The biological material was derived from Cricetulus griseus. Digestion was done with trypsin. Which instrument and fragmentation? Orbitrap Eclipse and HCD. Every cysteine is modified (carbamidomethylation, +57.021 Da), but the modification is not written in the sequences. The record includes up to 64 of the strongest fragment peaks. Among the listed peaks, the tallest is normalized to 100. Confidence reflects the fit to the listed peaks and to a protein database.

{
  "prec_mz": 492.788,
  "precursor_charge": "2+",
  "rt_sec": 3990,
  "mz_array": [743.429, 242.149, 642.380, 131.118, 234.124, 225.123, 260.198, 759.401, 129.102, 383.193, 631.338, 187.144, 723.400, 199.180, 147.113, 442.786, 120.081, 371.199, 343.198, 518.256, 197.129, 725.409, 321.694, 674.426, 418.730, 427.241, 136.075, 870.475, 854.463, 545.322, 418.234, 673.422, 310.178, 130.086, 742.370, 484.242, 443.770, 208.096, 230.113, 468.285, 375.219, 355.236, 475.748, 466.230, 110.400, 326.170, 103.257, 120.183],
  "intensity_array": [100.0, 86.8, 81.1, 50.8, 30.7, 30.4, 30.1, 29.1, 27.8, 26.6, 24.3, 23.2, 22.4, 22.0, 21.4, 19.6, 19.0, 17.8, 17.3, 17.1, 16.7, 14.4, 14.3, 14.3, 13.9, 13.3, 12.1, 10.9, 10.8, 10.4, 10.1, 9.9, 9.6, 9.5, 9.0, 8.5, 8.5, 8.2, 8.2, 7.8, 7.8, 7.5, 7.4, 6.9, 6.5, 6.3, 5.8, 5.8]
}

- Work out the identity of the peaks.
  147.113	y1 +K
260.198	y2 +L
642.380	y6
321.694	y6++
743.429	y7 +T
242.149	b2 +LQ
343.198	b3 +T
129.102	y1-H2O
130.086	y1-NH3
854.463	y8-NH3
427.241	y8-H2O++
225.123	b2-NH3
326.170	b3-NH3
230.113	internal-QT
383.193	internal-PGLD

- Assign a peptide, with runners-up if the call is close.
  LQTPGLDLK (0.99)
Another precursor seems to contribute: LLQLVEDR/2 at m/z 493.28, with b3 355.236, y4 518.256, y5 631.338, y6 759.401